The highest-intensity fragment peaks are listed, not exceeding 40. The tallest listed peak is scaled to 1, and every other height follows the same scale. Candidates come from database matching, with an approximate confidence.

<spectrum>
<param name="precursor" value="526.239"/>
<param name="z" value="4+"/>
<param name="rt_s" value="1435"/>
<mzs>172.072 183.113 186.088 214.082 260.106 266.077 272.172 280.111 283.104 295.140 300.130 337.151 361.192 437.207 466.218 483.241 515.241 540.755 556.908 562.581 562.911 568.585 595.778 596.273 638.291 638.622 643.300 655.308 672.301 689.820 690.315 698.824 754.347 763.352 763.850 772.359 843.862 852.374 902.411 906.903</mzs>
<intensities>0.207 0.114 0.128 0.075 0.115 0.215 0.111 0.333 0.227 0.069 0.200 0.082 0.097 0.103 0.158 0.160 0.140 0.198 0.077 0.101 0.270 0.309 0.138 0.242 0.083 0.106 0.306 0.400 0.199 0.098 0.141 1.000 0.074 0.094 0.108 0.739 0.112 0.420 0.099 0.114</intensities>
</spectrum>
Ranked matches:
#1 NGQVC[+57.0215]FSTQDH[+57.0215]KPC[+57.0215]NPR | 50%
#2 NGQVC[+57.0215]FSTQDHK[+57.0215]PC[+57.0215]NPR | 25%
Explained peaks under the best match: b2 at 172.072 | int GQ at 186.088 | int VC[+57.0215] at 260.106 | y2 at 272.172 | b3-NH3 at 283.104 | b3 at 300.130 | y10^3 at 437.207 | y11^3 at 466.218 | y7^2 at 483.241 | y12^3 at 515.241 | y8^2 at 540.755 | y13^3 at 568.585 | y9-H2O^2 at 595.778 | y9-NH3^2 at 596.273 | y5 at 643.300 | y10^2 at 655.308 | y11-H2O^2 at 689.820 | y11-NH3^2 at 690.315 | y11^2 at 698.824 | y12-H2O^2 at 763.352 | y12-NH3^2 at 763.850 | y12^2 at 772.359 | y13-NH3^2 at 843.862 | y13^2 at 852.374

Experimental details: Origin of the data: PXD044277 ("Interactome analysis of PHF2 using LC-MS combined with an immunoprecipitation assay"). The sample is from Homo sapiens. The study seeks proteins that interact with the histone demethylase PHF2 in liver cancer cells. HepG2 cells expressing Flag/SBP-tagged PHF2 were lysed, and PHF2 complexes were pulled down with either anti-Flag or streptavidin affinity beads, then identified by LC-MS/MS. Proteolysis: trypsin. Fragment spectra were generated by HCD and measured on Q Exactive.